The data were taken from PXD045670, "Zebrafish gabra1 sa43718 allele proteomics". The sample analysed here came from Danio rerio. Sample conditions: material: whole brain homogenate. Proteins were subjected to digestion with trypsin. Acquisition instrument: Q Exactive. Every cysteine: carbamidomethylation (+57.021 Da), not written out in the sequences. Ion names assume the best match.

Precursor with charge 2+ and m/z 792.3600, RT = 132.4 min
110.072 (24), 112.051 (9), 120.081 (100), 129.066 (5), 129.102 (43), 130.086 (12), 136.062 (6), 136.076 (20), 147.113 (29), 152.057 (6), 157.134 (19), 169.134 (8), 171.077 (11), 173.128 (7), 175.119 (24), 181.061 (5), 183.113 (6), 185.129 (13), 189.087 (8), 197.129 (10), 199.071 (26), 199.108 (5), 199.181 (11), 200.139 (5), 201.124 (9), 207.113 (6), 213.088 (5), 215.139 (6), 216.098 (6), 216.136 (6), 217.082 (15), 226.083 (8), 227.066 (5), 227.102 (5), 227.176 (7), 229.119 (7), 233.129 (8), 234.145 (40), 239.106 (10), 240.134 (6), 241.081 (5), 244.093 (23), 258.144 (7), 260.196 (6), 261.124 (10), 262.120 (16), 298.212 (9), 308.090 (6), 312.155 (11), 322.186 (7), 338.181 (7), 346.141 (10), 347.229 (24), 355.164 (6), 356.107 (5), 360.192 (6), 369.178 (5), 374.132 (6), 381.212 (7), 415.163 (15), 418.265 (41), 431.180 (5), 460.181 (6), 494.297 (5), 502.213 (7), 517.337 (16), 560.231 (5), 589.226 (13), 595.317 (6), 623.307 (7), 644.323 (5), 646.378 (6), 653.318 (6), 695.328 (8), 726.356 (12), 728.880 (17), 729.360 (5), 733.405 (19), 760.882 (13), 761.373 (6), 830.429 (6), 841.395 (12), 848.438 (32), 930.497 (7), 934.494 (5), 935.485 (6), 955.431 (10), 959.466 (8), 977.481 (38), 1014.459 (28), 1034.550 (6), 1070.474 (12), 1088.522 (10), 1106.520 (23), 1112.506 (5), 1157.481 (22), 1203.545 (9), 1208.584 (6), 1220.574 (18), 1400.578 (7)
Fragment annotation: y1 = 147.113; y2 = 234.145; y3 = 347.229; y4 = 418.265; y5 = 517.337; y6 = 646.378; y7 = 733.405; y8 = 848.438; y9 = 977.481; y10 = 1106.520; y11 = 1220.574; b2 = 217.082; y1-H2O = 129.102; y1-NH3 = 130.086; y2-H2O = 216.136; y8-H2O = 830.429; y9-H2O = 959.466; y10-H2O = 1088.522; y11-NH3 = 1203.545; b2-H2O = 199.071; b3-H2O = 346.141; b4-H2O = 460.181; b5-H2O = 589.226; a2 = 189.087; int(AL-CO) = 157.134; int(LS-CO) = 173.128; int(LS-H2O) = 183.113; int(AL) = 185.129; int(LS) = 201.124; int(NE-CO) = 216.098; int(NE-H2O) = 226.083; int(EV) = 229.119; int(NE) = 244.093; int(FN) = 262.120; int(DSEV) = 431.180; Imm-F = 120.081
Putative peptide: ESFNEEDSEVALSK (secure, 99%)
Modified residues: none
Molecular formula: C66H102N16O29
Calculated mass: 1582.6999 Da
Explained intensity: 55%
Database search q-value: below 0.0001
From protein: Zinc finger protein 318 isoform X1 (znf318, A0AC58H3P5)
Location: 1786-1799
Precursor neutral mass: 1582.705 Da
Residues whose order the peaks leave open: E1-S2